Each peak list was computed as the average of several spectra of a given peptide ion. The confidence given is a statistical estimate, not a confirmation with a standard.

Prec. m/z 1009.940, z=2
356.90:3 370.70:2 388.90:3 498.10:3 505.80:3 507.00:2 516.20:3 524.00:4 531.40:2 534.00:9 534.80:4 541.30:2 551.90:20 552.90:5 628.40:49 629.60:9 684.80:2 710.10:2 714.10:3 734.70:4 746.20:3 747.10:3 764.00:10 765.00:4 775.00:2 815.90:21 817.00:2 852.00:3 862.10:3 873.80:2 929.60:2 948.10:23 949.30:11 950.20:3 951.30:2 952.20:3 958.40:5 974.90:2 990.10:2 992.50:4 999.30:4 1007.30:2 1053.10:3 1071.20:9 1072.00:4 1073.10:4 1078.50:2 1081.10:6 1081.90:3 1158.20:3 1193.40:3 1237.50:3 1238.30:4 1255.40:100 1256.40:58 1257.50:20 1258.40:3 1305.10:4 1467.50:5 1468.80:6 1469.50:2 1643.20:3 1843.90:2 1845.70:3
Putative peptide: GSEDYPDPPLPHSYSSDR
Match confidence: near certain
Mods: none | Elemental formula: C87H123N23O33 | Monoisotopic mass: 2017.8654 Da | Matched intensity: 68% | Taxon: Rattus norvegicus
Assignments:
m/z 714.10: y6
m/z 948.10: y8
m/z 1158.20: y10
m/z 1255.40: y11
m/z 628.40: y11²⁺
m/z 1467.50: y13
m/z 815.90: y14²⁺
m/z 388.90: b4
m/z 551.90: b5
m/z 764.00: b7
m/z 1071.20: b10
m/z 1237.50: y11-H2O
m/z 1238.30: y11-NH3
m/z 534.00: b5-H2O
m/z 746.20: b7-H2O
m/z 1053.10: b10-H2O
m/z 524.00: a5
m/z 552.90: b5 M+1
m/z 765.00: b7 M+1
m/z 1072.00: b10 M+1
m/z 1256.40: y11 M+1

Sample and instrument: Material from Rattus norvegicus was analysed. Fragmentation = CID. Fragments were measured at unit resolution, so match them within 0.5 m/z.